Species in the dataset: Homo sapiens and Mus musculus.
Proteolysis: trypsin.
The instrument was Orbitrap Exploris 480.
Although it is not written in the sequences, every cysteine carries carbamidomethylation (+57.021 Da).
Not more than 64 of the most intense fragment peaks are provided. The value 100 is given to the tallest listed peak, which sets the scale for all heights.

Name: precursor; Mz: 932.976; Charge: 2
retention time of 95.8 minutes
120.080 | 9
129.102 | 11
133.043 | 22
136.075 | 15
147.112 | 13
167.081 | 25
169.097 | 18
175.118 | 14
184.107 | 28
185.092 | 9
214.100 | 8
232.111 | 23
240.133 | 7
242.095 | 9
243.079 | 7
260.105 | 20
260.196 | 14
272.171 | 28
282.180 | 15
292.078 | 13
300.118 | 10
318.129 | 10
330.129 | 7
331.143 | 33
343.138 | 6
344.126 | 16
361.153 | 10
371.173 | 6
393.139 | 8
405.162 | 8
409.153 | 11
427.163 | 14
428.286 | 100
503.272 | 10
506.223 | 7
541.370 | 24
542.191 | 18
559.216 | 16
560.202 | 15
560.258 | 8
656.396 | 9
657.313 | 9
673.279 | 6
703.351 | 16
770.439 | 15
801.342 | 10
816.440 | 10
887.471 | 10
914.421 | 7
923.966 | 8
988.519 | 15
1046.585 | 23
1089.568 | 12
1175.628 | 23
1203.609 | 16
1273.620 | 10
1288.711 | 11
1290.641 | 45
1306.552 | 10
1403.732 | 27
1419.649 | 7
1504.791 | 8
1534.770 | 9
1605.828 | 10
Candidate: QMTTDLEIYNDLPALK
Match confidence: very high
Modified residues: none; Monoisotopic mass: 1863.9288 Da; Intensity explained: 55%; Source protein: Intraflagellar transport protein 74 homolog (IFT74, Q96LB3); Protein positions: 476-491; Precursor neutral mass: 1863.937 Da; Stretches of unproven order: Q1-M2, I8-Y9, P13-A14
Labelled peaks:
m/z 147.112: y1+
m/z 260.196: y2+
m/z 428.286: y4+
m/z 541.370: y5+
m/z 656.396: y6+
m/z 770.439: y7+
m/z 1046.585: y9+
m/z 1175.628: y10+
m/z 1288.711: y11+
m/z 1403.732: y12+
m/z 1504.791: y13+
m/z 1605.828: y14+
m/z 260.105: b2+
m/z 361.153: b3+
m/z 129.102: y1-H2O+
m/z 242.095: b2-H2O+
m/z 243.079: b2-NH3+
m/z 344.126: b3-NH3+
m/z 559.216: b5-H2O+
m/z 560.202: b5-NH3+
m/z 673.279: b6-NH3+
m/z 801.342: b7-H2O+
m/z 914.421: b8-H2O+
m/z 1306.552: b11-H2O+
m/z 1419.649: b12-H2O+
m/z 232.111: a2+
m/z 923.966: p-H2O++
m/z 169.097: internal PA
m/z 282.180: internal LPA
m/z 300.118: internal TTD-H2O
m/z 318.129: internal TTD
m/z 393.139: internal YND
m/z 506.223: internal IYND
m/z 136.075: immonium Y